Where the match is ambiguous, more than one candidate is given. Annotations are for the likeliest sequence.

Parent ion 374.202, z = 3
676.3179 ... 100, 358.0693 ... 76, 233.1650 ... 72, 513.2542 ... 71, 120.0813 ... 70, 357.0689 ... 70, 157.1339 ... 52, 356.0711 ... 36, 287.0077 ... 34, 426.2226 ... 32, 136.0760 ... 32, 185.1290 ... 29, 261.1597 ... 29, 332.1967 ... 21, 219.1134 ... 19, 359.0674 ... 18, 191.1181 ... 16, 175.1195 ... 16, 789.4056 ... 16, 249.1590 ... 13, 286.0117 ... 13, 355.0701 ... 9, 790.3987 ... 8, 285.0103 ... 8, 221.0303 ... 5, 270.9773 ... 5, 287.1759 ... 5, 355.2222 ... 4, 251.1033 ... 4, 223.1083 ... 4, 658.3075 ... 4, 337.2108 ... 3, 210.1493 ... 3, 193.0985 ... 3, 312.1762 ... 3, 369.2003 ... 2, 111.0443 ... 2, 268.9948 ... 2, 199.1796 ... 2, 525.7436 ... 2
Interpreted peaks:
mz,ion
175.1195,y1
312.1762,y2
369.2003,y3
426.2226,y4
513.2542,y5
676.3179,y6
789.4056,y7
185.1290,b2
332.1967,b3
658.3075,y6-H2O
157.1339,a2
191.1181,int(AF-CO)
219.1134,int(AF)
223.1083,int(YS-CO)
233.1650,int(FL-CO)
251.1033,int(YS)
261.1597,int(FL)
120.0813,imm. F
136.0760,imm. Y
Proposed peptides:
1) LAFLYSGGHR	99%
Monoisotopic mass: 1119.5825 Da
Explained intensity: 65%
From protein: Chromodomain-helicase-DNA-binding protein 1-like (CHD1L, Q86WJ1)
Taxon: Homo sapiens

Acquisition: The biological source of the sample is Homo sapiens. The fragmentation method was HCD.